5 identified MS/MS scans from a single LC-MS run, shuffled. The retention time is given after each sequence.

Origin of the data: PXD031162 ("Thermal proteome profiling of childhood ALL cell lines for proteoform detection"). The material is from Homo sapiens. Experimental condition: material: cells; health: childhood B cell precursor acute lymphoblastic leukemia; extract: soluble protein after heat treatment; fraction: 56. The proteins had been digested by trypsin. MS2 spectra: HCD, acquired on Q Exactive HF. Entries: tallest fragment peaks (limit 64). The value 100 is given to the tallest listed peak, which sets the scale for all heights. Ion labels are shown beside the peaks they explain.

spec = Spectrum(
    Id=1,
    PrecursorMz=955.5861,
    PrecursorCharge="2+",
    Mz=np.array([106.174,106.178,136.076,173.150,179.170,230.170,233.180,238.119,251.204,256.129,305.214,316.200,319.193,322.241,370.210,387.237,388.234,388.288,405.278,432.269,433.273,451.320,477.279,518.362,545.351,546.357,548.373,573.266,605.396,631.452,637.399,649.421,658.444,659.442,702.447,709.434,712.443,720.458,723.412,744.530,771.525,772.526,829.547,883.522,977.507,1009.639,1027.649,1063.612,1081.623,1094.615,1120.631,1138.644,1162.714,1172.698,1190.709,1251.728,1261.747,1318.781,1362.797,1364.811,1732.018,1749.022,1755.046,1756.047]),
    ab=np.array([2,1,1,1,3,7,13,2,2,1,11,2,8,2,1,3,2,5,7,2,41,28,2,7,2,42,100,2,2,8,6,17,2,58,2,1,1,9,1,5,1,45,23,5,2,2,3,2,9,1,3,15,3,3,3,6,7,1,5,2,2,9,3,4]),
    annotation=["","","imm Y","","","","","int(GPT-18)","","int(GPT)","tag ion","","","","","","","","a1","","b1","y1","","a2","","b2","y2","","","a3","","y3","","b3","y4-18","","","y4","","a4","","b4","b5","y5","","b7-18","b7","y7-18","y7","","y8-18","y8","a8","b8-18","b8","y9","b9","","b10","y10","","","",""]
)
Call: [TMTpro]-QLLLGPTYATPK[TMTpro]
Match confidence: 0.99
Close rivals: none in contention
RT (min): 44.6

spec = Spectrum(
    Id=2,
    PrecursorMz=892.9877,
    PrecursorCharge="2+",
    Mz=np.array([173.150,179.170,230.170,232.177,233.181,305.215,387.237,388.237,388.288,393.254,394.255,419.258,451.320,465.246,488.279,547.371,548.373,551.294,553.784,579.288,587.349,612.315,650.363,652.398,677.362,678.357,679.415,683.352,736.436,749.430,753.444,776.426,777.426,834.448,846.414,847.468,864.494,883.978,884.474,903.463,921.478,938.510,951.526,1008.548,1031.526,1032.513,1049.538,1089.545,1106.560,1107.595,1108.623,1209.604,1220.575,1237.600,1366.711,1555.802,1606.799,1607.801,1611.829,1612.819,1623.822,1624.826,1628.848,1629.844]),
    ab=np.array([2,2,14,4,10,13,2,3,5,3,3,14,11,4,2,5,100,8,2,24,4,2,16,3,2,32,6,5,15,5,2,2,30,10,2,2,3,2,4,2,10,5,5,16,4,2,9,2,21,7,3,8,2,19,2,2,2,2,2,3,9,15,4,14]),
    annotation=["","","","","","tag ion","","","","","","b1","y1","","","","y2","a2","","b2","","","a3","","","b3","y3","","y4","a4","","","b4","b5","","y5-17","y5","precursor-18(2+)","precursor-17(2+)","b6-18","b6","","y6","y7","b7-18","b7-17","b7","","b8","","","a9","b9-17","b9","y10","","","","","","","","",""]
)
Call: [TMTpro]-NC[Carbamidomethyl]VVGSQGMPK[TMTpro]
Match confidence: 0.99
Close rivals: none in contention
RT (min): 30.2

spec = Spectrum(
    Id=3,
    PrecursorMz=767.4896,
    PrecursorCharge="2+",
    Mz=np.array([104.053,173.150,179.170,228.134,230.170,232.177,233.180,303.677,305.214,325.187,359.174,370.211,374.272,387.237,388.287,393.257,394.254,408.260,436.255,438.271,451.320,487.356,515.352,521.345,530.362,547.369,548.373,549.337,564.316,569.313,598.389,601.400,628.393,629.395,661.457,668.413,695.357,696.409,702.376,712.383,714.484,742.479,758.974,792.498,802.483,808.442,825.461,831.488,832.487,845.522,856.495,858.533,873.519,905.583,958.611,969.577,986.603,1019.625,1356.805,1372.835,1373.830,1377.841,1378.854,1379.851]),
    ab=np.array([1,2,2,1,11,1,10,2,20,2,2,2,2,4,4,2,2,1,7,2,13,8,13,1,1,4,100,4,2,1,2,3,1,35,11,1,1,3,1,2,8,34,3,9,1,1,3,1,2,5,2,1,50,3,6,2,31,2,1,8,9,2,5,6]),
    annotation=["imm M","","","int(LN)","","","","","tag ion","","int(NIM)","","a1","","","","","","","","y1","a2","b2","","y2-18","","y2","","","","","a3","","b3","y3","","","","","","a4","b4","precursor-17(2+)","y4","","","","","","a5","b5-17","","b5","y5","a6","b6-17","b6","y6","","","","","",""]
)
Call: [TMTpro]-PLNIMIPK[TMTpro]
Match confidence: 0.99
Close rivals: none in contention
RT (min): 49.0

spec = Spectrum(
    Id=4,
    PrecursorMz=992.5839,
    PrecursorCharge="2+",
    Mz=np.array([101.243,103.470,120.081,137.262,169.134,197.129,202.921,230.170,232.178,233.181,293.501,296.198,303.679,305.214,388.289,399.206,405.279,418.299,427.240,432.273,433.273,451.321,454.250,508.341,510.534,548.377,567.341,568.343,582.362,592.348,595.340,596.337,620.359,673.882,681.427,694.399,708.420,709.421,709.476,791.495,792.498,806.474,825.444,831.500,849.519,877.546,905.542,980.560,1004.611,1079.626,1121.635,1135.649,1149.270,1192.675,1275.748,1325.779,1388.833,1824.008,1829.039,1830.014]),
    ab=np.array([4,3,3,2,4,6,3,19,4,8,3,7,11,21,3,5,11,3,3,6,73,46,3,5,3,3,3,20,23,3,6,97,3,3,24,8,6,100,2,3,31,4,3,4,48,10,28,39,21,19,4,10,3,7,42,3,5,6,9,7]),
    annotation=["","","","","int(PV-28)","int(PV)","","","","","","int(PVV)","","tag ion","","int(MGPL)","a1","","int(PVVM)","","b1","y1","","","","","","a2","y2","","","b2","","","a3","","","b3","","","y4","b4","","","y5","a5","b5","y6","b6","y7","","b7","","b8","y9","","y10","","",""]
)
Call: [TMTpro]-QYLPVVMGPLMK[TMTpro]
Match confidence: 0.99
Close rivals: none in contention
RT (min): 53.3

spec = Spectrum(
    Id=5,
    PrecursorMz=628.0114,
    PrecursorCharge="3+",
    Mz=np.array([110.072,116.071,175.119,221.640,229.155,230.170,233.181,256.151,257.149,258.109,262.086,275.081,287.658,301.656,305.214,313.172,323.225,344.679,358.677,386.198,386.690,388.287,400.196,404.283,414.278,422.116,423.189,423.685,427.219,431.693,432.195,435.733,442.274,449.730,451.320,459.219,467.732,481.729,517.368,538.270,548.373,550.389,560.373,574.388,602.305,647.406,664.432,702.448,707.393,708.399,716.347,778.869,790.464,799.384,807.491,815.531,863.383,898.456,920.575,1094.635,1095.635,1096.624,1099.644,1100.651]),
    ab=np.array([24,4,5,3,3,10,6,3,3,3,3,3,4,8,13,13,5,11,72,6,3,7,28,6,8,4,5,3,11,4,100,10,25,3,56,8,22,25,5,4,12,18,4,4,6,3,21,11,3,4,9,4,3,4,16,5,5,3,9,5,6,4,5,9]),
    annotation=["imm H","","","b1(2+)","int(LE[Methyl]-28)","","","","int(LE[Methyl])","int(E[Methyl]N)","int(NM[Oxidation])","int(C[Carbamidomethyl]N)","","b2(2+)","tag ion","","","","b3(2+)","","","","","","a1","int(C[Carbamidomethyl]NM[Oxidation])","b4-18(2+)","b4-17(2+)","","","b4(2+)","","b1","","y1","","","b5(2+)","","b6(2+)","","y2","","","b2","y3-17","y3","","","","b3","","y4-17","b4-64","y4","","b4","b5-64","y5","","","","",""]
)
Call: [TMTpro]-HC[Carbamidomethyl]NM[Oxidation]VLE[Methyl]NVK[TMTpro]
Match confidence: 0.90
Close rivals: none in contention
RT (min): 27.4